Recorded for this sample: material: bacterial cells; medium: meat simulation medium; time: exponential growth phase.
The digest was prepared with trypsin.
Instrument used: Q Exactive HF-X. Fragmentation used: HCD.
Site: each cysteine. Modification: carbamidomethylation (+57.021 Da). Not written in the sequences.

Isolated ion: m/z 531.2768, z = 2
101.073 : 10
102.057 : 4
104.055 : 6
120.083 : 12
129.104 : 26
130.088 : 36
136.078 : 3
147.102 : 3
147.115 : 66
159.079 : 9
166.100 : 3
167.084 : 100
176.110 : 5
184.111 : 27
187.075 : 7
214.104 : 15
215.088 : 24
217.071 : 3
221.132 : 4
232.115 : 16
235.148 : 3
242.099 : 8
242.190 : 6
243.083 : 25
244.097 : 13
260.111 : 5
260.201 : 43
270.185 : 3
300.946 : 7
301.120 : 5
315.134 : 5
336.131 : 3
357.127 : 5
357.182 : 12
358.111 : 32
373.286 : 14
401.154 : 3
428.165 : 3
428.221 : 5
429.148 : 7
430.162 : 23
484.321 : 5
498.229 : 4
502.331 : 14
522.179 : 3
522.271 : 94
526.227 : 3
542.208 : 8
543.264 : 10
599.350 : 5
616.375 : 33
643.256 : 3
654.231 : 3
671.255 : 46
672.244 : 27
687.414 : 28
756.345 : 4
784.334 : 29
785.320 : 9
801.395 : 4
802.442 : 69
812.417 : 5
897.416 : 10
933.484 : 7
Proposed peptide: QMDANEIIK (0.99)
PTMs: none
Molecular formula: C44H76N12O16S
Monoisotopic mass: 1060.5223 Da
Matched intensity: 74%
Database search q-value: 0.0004
Protein's organism: Brochothrix thermosphacta
Measured neutral mass: 1060.539 Da
Residues whose order the peaks leave open: none
Fragment ions:
147.115 → y1
260.201 → y2
373.286 → y3
502.331 → y4
616.375 → y5
687.414 → y6
802.442 → y7
933.484 → y8
260.111 → b2
129.104 → y1-H2O
130.088 → y1-NH3
242.190 → y2-H2O
484.321 → y4-H2O
599.350 → y5-NH3
242.099 → b2-H2O
243.083 → b2-NH3
357.127 → b3-H2O
358.111 → b3-NH3
428.165 → b4-H2O
429.148 → b4-NH3
542.208 → b5-H2O
671.255 → b6-H2O
672.244 → b6-NH3
784.334 → b7-H2O
785.320 → b7-NH3
101.073 → a1
232.115 → a2
522.271 → precursor-H2O++
159.079 → int. DA-CO
187.075 → int. DA
244.097 → int. NE
301.120 → int. DAN
315.134 → int. ANE
357.182 → int. NEI
428.221 → int. ANEI
430.162 → int. DANE
102.057 → imm. E
104.055 → imm. M